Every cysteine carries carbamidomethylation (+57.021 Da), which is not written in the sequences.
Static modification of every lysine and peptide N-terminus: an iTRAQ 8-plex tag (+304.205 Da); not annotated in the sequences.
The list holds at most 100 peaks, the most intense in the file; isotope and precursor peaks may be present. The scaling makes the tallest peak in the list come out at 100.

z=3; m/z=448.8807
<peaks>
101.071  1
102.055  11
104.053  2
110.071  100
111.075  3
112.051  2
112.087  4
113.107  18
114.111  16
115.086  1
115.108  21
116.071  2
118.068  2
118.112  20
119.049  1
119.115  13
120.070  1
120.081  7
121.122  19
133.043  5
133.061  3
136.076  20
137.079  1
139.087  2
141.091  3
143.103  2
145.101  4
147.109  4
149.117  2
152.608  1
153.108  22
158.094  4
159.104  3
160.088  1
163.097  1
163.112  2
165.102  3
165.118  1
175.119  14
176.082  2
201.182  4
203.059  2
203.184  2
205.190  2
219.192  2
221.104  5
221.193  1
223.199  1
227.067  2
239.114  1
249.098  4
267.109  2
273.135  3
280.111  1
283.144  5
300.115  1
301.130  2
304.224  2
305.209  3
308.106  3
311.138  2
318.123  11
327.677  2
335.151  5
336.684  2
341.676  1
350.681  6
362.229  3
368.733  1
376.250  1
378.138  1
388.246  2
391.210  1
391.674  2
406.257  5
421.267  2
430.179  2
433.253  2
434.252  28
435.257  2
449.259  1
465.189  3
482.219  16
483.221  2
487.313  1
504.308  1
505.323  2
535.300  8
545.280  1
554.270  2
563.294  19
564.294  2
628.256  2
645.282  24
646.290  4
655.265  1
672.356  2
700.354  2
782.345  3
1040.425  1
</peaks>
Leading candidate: EEHYFCR - 99%
Modifications: only the fixed ones
Elemental formula: C52[13C]7H85N16[15N]O17S
Calculated monoisotopic mass: 1343.6235 Da
Error: -2.4 ppm
Matched intensity: 77%
Cleavages seen: 6 of 6
Observed mass: 1343.620 Da
Order not shown by the fragments: none
Fragment annotation:
175.119  y1
335.151  y2
482.219  y3
645.282  y4
782.345  y5
391.674  y5 2+
434.252  b1
563.294  b2
700.354  b3
350.681  b3 2+
158.094  y1-NH3
318.123  y2-NH3
465.189  y3-NH3
628.256  y4-NH3
545.280  b2-H2O
341.676  b3-H2O 2+
406.257  a1
535.300  a2
672.356  a3
239.114  internal EH-CO
249.098  internal EH-H2O
267.109  internal EH
273.135  internal HY-CO
280.111  internal FC-CO
283.144  internal YF-CO
301.130  internal HY
308.106  internal FC
311.138  internal YF
102.055  Imm-E
110.071  Imm-H
112.087  Imm-R-NH3
133.043  Imm-C(cam)
136.076  Imm-Y
113.107  tag reporter
114.111  tag reporter
115.108  tag reporter
118.112  tag reporter
119.115  tag reporter
121.122  tag reporter
111.075  Imm-H iso1
137.079  Imm-Y iso1
435.257  b1 iso1
483.221  y3 iso1
564.294  b2 iso1
646.290  y4 iso1

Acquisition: Taxonomy: Capra hircus. Recorded for this sample: strain: Anhui white goat; material: ovary; itraq mix: prepubertal and pubertal ovaries. Protease: trypsin. MS/MS acquired on Q Exactive HF.